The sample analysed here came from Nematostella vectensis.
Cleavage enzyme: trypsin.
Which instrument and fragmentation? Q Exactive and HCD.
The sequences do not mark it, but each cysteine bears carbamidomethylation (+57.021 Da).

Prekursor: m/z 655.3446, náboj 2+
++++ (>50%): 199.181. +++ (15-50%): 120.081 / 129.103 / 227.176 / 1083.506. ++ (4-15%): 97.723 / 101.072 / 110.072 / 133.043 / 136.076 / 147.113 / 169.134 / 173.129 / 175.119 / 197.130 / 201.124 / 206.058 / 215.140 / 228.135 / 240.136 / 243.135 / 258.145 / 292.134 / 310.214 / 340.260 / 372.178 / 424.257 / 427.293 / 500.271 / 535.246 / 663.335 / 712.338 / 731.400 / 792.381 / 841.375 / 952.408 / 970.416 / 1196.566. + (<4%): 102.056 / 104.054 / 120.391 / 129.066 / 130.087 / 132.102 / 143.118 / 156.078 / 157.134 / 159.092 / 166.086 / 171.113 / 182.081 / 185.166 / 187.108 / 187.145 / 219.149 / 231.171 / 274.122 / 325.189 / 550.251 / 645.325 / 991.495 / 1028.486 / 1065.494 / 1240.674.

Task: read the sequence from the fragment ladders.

A neutral mass of 1308.675 Da follows from the precursor at m/z 655.3446 with charge 2+.

y series read C-terminus first; origin at water plus a proton (19.018):
y1 132.102: +113.084 = L/I
y2 292.134: +160.032 = C(+57.02)
y? 712.338: +420.204 = an unread stretch
y? 841.375: +129.037 = E
y? 970.416: +129.041 = E
y? 1083.506: +113.090 = L/I
From the final y ion to the whole peptide (MH+): 226.18 = a mass that would fit L/I + L/I

b series, N-terminal end first, starting from the mass of a proton (1.007):
b2 227.176: +226.169 = a mass that would fit L/I + L/I
b3 340.260: +113.084 = L/I

Partial sequence: [226.169 Da]LEE[420.204 Da]CL. Read L as L or I.

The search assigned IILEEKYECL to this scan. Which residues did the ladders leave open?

II weighs 226.168, for the gap of 226.169.
KYE weighs 420.201, for the gap of 420.204.
Whole peptide: calculated 1308.664 Da, measured 1308.675.

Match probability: 0.99
Peak annotations: 132.102 is y1, 292.134 is y2, 712.338 is y5, 841.375 is y6, 970.416 is y7, 1083.506 is y8, 227.176 is b2, 340.260 is b3, 274.122 is y2-18, 952.408 is y7-18, 1065.494 is y8-18, 199.181 is a2, 215.140 is int. LE-28, 240.136 is int. EK-18, 243.135 is int. LE, 258.145 is int. EK, 372.178 is int. LEE, 500.271 is int. LEEK, 550.251 is int. EEKY, 102.056 is E immonium, 133.043 is C(cam) immonium, 136.076 is Y immonium